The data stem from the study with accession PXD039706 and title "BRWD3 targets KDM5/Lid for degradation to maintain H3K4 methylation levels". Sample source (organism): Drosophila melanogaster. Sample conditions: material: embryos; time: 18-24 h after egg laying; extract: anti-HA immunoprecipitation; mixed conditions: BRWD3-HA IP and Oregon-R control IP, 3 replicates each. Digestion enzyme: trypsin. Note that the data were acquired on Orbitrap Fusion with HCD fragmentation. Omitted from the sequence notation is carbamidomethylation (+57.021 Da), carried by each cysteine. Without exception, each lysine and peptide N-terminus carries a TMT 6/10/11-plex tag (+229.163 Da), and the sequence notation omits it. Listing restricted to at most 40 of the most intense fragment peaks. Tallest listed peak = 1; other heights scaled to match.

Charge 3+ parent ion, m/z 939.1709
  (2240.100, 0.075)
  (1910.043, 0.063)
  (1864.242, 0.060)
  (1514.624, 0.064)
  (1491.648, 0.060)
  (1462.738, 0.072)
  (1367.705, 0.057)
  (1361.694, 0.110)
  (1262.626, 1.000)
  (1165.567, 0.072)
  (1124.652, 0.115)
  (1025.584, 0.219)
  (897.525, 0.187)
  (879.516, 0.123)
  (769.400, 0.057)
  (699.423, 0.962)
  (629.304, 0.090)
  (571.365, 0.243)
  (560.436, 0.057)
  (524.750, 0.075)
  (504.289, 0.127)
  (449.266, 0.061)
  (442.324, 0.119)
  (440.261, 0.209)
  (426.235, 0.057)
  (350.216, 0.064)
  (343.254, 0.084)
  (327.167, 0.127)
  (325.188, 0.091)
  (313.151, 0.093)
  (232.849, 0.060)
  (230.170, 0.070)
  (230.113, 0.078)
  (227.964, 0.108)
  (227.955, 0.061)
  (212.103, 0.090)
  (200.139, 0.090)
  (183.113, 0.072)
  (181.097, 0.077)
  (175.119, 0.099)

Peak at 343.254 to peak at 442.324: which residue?
The gap is 99.070, which matches valine (V), residue mass 99.068.

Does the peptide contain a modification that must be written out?
No reportable modification.

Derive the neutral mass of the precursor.
That works out to 2814.491 Da: (m/z − 1.00728) × 3.

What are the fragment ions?
y1 (175.119), y4 (629.304), y9 (1165.567), y10 (1262.626), y11 (1361.694), y12 (1462.738), b1 (343.254), b2 (442.324), b3 (571.365), b4 (699.423), b6 (897.525), b7 (1025.584), b8 (1124.652), y8-H2O²⁺ (524.750), b6-H2O (879.516), internal-TQ-H2O (212.103), internal-TQ (230.113), internal-PVQ (325.188), internal-QPT (327.167), internal-PTQV (426.235), intact tag (230.170)

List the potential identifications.
IVEQPTQVTQTVPVQTAHYYQR [confident]

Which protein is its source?
Fondue, isoform B (fon, Q9VIX7), residues 265 to 286.

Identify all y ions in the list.
y1, y4, y9, y10, y11 and y12.

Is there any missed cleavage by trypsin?
None were missed.

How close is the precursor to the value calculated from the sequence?
Referenced to the computed m/z of 939.1695, the error is +1.5 ppm.